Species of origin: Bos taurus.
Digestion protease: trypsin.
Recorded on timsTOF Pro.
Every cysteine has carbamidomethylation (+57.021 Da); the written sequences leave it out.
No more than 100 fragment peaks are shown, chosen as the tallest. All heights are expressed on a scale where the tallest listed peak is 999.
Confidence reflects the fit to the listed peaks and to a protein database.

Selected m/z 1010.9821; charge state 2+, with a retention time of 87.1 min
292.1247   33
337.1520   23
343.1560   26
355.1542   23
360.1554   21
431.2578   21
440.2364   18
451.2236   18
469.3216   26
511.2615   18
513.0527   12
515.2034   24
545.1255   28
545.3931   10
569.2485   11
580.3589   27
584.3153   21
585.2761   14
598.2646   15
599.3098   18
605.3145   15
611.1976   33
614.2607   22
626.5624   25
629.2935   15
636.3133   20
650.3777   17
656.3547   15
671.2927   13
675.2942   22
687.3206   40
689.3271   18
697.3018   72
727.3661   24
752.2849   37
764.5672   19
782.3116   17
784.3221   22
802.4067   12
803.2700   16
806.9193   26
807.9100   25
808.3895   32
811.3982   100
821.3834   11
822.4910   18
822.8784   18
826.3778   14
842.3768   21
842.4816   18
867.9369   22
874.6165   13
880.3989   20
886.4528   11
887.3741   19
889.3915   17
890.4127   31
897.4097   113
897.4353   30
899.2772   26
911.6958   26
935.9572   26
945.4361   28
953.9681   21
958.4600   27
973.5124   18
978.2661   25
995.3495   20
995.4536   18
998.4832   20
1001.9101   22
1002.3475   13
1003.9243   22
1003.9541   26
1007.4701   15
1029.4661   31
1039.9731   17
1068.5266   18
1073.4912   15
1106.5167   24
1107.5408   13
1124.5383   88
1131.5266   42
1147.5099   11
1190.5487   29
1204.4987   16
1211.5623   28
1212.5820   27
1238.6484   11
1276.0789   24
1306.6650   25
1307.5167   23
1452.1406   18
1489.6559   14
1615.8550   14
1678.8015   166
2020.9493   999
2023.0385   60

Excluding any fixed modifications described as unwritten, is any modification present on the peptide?
Yes. Modification(s): oxidation on M14.

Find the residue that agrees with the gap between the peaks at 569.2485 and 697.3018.
Subtraction gives 128.0533, which matches the residue mass of glutamine (Q) (128.0586).

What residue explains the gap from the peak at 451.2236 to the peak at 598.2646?
For a gap of 147.0410, the match is methionine (M) with oxidation, with residue mass 147.0354.

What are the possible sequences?
NLDPEQLSQVLDAM(+15.99)FER
How sure: 99%

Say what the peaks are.
451.2236 → y3+
598.2646 → y4+
784.3221 → y6+
897.4097 → y7+
1211.5623 → y10+
1678.8015 → y14+
953.9681 → y16++
343.1560 → b3+
569.2485 → b5+
697.3018 → b6+
897.4353 → b8+
1124.5383 → b10+
1106.5167 → y9-H2O+
1306.6650 → y11-H2O+
945.4361 → y16-NH3++
880.3989 → b8-NH3+
1007.4701 → b9-H2O+
1107.5408 → b10-NH3+
2020.9493 → p+

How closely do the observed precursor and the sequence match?
The calculated m/z equals 1010.9859; accordingly, the error equals -3.7 ppm.